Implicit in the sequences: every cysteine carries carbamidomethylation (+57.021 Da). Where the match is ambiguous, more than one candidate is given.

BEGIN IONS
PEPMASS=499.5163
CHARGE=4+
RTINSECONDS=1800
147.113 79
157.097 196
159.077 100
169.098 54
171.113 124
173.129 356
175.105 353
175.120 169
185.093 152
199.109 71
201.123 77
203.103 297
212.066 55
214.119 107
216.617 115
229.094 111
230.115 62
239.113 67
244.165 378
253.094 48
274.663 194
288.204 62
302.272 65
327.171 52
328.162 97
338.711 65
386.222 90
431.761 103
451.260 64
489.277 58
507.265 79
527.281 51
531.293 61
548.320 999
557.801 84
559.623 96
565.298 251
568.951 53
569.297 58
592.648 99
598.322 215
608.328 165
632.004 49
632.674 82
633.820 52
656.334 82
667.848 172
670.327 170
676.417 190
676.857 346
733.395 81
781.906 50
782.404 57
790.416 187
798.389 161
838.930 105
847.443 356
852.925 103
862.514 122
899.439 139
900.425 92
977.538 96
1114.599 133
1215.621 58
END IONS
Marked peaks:
y1	175.120
y2	288.204
y3	451.260
y4	548.320
y4(2+)	274.663
y5	676.417
y5(2+)	338.711
y7	862.514
y7(2+)	431.761
y8	977.538
y8(2+)	489.277
y9	1114.599
y9(2+)	557.801
y10(2+)	608.328
y11(2+)	676.857
y12(2+)	733.395
y13(2+)	790.416
y13(3+)	527.281
y14(2+)	847.443
y14(3+)	565.298
y15(3+)	598.322
y16(3+)	632.004
b2	203.103
y4-NH3	531.293
y11-H2O(2+)	667.848
y13-NH3(2+)	781.906
y14-NH3(2+)	838.930
b2-H2O	185.093
a2	175.105
int TV-CO	173.129
int TV	201.123
int VN	214.119
int NN	229.094
int HT	239.113
int HD	253.094
int VNN	328.162
y13-NH3(2+) M+1	782.404
Interpretation: TTVNNLHTHDSVKPYIR [confident]
Modifications: none
Formula: C87H139N27O27
Theoretical neutral mass: 1994.0334 Da
Error: +1.4 ppm
Bonds covered: 15 of 16
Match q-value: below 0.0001
From protein: Cytoplasmic ribosomal protein L18 (Esi_0017_0105, D7FML2)
Location: 156-172
Precursor neutral mass: 1994.036 Da

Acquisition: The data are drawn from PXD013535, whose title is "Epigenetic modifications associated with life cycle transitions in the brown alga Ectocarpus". Source organism: Ectocarpus siliculosus. Sample details: strain: Ec32; material: histones from isolated nuclei; extract: acid-extracted histones, SDS-PAGE gel band, protease digest. The digest was prepared with trypsin. Run on Q Exactive HF-X, fragmented with HCD.